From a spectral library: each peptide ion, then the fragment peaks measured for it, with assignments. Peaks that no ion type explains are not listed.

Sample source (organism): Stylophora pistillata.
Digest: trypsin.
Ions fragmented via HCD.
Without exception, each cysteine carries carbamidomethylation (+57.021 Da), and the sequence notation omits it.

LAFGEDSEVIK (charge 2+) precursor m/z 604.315
120.0808 = 100 <imm F>
129.1020 = 14 <y1-H2O>
130.0862 = 15 <y1-NH3>
147.1125 = 22 <y1>
157.1333 = 55 <a2>
177.1020 = 4 <int. FG-CO>
185.1283 = 41 <b2>
187.0706 = 3 <int. GE>
205.0971 = 10 <int. FG>
260.1956 = 17 <y2>
334.1375 = 4 <int. FGE>
359.2650 = 4 <y3>
431.1767 = 4 <int. DSEV>
449.1643 = 3 <int. FGED>
512.2565 = 14 <y9++>
575.3390 = 17 <y5>
690.3655 = 21 <y6>
819.4078 = 18 <y7>
876.4306 = 77 <y8>
1023.4951 = 63 <y9>
1094.5369 = 18 <y10>
Estimated confidence: very high

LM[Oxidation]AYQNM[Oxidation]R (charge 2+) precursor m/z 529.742
129.1130 = 5 <imm R>
175.1189 = 5 <y1>
197.1281 = 33 <b2-CH4SO>
261.1266 = 35 <b2>
332.1622 = 14 <b3>
436.1971 = 12 <y3>
441.1988 = 11 <y7-CH4SO++>
473.1964 = 5 <y7++>
497.7437 = 17 <precursor-CH4SO++>
564.2547 = 16 <y4>
663.3176 = 25 <y5-CH4SO>
727.3061 = 23 <y5>
734.3569 = 100 <y6-CH4SO>
798.3507 = 80 <y6>
881.3846 = 12 <y7-CH4SO>
945.3766 = 6 <y7>
Estimated confidence: very high

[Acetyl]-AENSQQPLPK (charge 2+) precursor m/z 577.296
129.1021 = 48 <y1-H2O>
147.1124 = 16 <y1>
226.1539 = 14 <y2-H2O>
243.0968 = 12 <b2>
244.1647 = 100 <y2>
444.1719 = 7 <b4>
454.3028 = 41 <y4>
565.3329 = 19 <y5-NH3>
693.3940 = 5 <y6-NH3>
710.4170 = 11 <y6>
894.4612 = 10 <y8-NH3>
Estimated confidence: very high

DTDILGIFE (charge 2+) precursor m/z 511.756
120.0805 = 100 <imm F>
130.0494 = 19 <y1-H2O>
143.1177 = 4 <int. LG-CO>
148.0600 = 65 <y1>
171.1122 = 5 <int. LG>
189.0864 = 12 <a2>
199.0706 = 8 <b2-H2O>
199.1799 = 3 <int. IL-CO>
201.1231 = 6 <int. DI-CO>
217.0813 = 12 <b2>
227.1745 = 6 <int. IL>
229.1172 = 6 <int. DI>
277.1165 = 6 <y2-H2O>
284.1947 = 8 <int. ILG>
295.1276 = 79 <y2>
314.0967 = 17 <b3-H2O>
318.1810 = 4 <int. GIF>
330.1643 = 7 <int. TDI>
332.1074 = 31 <b3>
399.2252 = 14 <int. DILG>
417.1956 = 8 <a4>
427.1768 = 3 <b4-H2O>
445.1909 = 12 <b4>
558.2778 = 3 <b5>
587.3016 = 3 <a6>
597.2855 = 8 <b6-H2O>
615.2961 = 24 <b6>
728.3867 = 3 <b7>
Estimated confidence: very high